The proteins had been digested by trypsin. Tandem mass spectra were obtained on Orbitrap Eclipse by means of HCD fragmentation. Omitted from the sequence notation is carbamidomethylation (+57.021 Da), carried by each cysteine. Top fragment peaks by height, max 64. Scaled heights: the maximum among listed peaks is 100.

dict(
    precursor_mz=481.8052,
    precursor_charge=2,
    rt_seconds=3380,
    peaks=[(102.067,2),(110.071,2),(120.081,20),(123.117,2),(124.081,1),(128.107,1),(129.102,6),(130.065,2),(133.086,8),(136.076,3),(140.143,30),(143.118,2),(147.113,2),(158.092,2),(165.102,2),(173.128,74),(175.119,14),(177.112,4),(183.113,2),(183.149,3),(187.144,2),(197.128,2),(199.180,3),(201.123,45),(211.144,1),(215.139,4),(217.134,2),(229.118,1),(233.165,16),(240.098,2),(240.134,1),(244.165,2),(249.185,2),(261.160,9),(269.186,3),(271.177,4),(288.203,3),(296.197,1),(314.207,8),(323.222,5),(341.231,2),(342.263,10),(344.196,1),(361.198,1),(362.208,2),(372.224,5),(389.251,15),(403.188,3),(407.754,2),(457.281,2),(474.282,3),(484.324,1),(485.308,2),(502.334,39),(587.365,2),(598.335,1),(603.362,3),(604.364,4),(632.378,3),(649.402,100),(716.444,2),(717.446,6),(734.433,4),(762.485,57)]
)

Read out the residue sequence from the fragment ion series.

The precursor at m/z 481.8052, charge 2+, has a neutral mass of 961.596 Da.

y series (read from the C-terminus; start 19.018, water plus a proton):
y1 175.119: +156.101 = R
y2 288.203: +113.084 = L/I
y3 389.251: +101.048 = T
y4 502.334: +113.083 = L/I
y5 649.402: +147.068 = F
y6 762.485: +113.083 = L/I
Difference between MH+ and the last y ion: 200.12 = a gap that fits L/I + S, or T + V (order open)

The b ions, taken from the N-terminus, build up from a proton (1.007):
b2 201.123: +200.116 = a gap that fits L/I + S, or T + V (order open)
b3 314.207: +113.084 = L/I

These steps get as far as (200.116 Da)LFLTLR, leaving the gaps open. Mass does not tell L from I, so L stands for either.

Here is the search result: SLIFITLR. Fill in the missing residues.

- SL: calculated 200.116, observed 200.116
Total: 961.596 Da calculated, 961.596 Da from the precursor.

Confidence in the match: 99%
Fragment annotation: y1 = 175.12 | y2 = 288.20 | y3 = 389.25 | y4 = 502.33 | y5 = 649.40 | y6 = 762.49 | b2 = 201.12 | b3 = 314.21 | y1-NH3 = 158.09 | y2-NH3 = 271.18 | y3-NH3 = 372.22 | y4-H2O = 484.32 | y4-NH3 = 485.31 | y5-NH3 = 632.38 | b2-H2O = 183.11 | b3-H2O = 296.20 | a2 = 173.13 | internal-IT-CO = 187.14 | internal-IT-H2O = 197.13 | internal-IT = 215.14 | internal-IF-CO = 233.17 | internal-IF = 261.16 | internal-FIT-H2O = 344.20 | internal-FIT = 362.21 | imm(F) = 120.08